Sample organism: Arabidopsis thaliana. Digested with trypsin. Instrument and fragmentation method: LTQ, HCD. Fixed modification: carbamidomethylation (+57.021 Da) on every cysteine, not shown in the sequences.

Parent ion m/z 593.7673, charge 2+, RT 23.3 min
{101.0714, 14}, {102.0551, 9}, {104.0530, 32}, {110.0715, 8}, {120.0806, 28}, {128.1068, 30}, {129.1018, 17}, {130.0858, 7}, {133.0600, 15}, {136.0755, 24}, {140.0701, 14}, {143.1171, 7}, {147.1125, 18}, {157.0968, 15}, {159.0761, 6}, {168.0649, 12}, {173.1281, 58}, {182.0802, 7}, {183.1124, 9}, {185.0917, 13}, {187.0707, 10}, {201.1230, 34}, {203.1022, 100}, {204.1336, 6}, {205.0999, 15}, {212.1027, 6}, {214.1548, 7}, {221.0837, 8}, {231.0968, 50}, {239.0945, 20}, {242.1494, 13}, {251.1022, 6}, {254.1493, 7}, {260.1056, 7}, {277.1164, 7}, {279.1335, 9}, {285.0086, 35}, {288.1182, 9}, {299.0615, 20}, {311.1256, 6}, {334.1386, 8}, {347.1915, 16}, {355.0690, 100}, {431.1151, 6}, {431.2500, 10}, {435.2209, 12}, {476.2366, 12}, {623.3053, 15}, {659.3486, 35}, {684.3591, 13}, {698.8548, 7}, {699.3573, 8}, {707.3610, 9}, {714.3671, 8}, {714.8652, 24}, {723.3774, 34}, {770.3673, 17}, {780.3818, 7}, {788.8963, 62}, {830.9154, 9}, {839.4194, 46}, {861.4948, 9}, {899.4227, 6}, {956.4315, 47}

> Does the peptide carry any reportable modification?
None to report.

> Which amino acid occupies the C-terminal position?
K = lysine.

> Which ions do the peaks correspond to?
mz,ion
203.10,a2
231.10,b2
956.43,y8
120.08,Imm-F
147.11,y1
129.10,y1-18
770.37,y6
347.19,y3
623.31,y5
476.24,y4
102.06,Imm-E
288.12,b3
334.14,int. GEF
130.09,y1-17
899.42,y7

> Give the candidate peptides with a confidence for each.
TEGEFFEAEK - firm

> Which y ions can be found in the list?
y1, y3, y4, y5, y6, y7 and y8.

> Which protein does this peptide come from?
Large ribosomal subunit protein eL6z (RPL6A, Q9FZ76), residues 172 to 181; number of other genes with the same peptide: 10.